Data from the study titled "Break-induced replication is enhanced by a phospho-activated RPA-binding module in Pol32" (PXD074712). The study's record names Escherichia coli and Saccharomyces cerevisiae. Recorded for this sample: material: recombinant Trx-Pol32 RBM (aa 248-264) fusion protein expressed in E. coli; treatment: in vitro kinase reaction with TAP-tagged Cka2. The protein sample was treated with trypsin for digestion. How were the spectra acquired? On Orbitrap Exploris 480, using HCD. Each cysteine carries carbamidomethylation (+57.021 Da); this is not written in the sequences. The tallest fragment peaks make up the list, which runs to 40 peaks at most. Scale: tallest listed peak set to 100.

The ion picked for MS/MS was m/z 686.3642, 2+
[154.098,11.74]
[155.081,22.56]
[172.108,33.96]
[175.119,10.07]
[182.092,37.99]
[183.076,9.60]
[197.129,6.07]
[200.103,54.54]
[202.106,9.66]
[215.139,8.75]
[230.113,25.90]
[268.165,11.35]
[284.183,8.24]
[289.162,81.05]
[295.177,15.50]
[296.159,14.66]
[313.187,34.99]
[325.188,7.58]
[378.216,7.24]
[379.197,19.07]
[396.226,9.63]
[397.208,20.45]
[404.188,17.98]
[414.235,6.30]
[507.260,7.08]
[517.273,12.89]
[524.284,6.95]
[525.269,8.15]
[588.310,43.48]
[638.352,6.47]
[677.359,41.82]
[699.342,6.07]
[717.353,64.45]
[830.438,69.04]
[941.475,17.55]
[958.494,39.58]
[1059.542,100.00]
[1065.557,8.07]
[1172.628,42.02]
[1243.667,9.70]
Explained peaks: 175.12 = y1, 289.16 = y2, 404.19 = y3, 517.27 = y4, 588.31 = y5, 717.35 = y6, 830.44 = y7, 958.49 = y8, 1059.54 = y9, 1172.63 = y10, 1243.67 = y11, 200.10 = b2, 313.19 = b3, 414.24 = b4, 699.34 = y6-H2O, 941.48 = y8-NH3, 182.09 = b2-H2O, 183.08 = b2-NH3, 295.18 = b3-H2O, 296.16 = b3-NH3, 396.23 = b4-H2O, 397.21 = b4-NH3, 524.28 = b5-H2O, 525.27 = b5-NH3, 638.35 = b6-NH3, 1065.56 = b10-H2O, 172.11 = a2, 677.36 = precursor-H2O²⁺, 197.13 = int. IT-H2O, 215.14 = int. IT, 230.11 = int. TQ
Shortlist:
1) QAITQLEALDNR: secure, 99%
Mods: none; Theoretical neutral mass: 1370.7154 Da; Backbone bonds with an ion: 11 of 11; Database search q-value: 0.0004; Protein: Outer membrane protein assembly factor BamD (bamD, P0AC04); Position in protein: 50-61; Protein's organism: Escherichia coli